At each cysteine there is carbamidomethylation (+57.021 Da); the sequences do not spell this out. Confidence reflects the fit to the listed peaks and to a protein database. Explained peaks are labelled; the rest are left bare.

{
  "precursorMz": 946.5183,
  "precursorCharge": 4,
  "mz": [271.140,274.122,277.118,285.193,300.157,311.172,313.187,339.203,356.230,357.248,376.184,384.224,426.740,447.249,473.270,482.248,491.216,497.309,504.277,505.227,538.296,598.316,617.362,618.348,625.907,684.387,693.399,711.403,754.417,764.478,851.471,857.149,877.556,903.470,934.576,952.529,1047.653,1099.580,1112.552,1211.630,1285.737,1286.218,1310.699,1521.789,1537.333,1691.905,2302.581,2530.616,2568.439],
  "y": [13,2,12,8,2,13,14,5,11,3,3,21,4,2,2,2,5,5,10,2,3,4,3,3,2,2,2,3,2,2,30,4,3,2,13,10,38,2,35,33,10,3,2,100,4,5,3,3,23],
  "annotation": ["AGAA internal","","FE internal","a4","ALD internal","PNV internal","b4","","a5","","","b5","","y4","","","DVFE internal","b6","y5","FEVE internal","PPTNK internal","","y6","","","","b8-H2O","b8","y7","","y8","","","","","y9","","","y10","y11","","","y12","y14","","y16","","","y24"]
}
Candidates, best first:
1) LAGAALDVFEVEPPTNKLLLGLPNVVCTPHIGAQTK (good, 90%)
PTMs: only the fixed ones | Elemental formula: C171H280N44O50S | Intensity explained: 76% | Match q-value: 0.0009 | Protein match: 2-hydroxyacid dehydrogenase (NVIE_016370, A0A060HH33) | Protein positions: 255-290 | Protein's organism: Nitrososphaera viennensis | Precursor neutral mass: 3782.044 Da

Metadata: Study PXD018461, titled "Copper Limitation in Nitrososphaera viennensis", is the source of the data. The biological material was derived from Nitrososphaera viennensis EN76. Recorded for this sample: strain: EN76; material: cells; treatment: copper limitation (TETA chelator); time: 13 days; extract: TRIzol protein extract. Digestion was done with trypsin. Data were collected on Q Exactive Plus. These are deconvoluted peaks, so an ion of higher charge, the precursor included, can appear at its 1+ m/z.